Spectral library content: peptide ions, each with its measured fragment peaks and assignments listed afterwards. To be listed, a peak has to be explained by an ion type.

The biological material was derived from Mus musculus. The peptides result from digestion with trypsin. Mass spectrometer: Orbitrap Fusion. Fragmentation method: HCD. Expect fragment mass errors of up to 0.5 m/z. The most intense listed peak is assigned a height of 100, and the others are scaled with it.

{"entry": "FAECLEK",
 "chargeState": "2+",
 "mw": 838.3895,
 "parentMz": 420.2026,
 "mz": [129.14, 147.15, 191.14, 201.12, 219.12, 258.14, 276.17, 389.21, 492.31, 621.32, 622.31, 692.37],
 "abundance": [48, 41, 92, 32, 35, 38, 35, 32, 46, 73, 35, 100],
 "label": ["y(1)-H2O+", "y(1)+", "a(2)+", "b(2)-H2O+", "b(2)+", "y(2)-H2O+", "y(2)+", "y(3)+", "y(4)+", "y(5)+", "y(5)+ isotope", "y(6)+"]}
Confidence: 0.99